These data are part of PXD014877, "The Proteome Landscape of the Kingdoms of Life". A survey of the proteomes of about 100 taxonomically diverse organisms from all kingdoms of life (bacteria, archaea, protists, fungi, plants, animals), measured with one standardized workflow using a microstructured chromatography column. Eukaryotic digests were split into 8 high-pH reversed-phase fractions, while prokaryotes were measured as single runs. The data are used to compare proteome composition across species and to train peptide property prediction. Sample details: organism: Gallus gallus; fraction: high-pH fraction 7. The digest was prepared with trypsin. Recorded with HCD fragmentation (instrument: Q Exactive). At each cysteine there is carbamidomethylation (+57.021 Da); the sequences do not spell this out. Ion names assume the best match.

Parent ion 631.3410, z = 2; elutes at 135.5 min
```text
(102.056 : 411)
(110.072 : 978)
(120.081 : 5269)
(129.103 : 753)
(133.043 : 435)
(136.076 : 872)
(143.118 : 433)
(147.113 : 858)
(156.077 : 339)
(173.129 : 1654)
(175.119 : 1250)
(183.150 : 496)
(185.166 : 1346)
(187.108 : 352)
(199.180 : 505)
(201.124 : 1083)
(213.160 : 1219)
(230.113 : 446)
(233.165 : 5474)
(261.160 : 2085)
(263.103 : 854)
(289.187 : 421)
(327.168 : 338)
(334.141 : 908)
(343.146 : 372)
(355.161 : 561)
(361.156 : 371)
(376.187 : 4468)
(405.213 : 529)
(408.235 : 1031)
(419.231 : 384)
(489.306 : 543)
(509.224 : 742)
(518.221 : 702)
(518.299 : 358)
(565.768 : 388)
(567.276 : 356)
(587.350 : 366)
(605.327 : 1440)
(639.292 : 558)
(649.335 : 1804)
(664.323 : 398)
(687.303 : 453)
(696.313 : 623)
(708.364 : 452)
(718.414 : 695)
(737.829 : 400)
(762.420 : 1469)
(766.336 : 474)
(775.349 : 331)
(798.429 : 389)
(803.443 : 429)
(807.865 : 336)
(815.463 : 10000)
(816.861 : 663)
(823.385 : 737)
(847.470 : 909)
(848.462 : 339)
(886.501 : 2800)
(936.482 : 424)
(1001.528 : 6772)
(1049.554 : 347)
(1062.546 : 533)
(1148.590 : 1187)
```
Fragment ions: 175.119 = y1 +R; 405.213 = y3 +TE; 518.299 = y4 +I; 605.327 = y5 +S; 718.414 = y6 +L; 815.463 = y7 +P; 408.235 = y7^2; 886.501 = y8 +A; 1001.528 = y9 +D; 1148.590 = y10 +F; 261.160 = b2 +LF; 376.187 = b3 +D; 798.429 = y7-NH3; 233.165 = a2; 173.129 = LS-CO internal; 201.124 = LS internal; 263.103 = FD internal; 334.141 = FDA internal; 102.056 = immonium E; 120.081 = immonium F
ID: LFDAPLSITER [0.99]
Modifications: none; Calculated monoisotopic mass: 1260.6714 Da; Mass error: -3.1 ppm; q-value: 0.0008; Measured neutral mass: 1260.667 Da; Residues the ladder does not order: T9-E10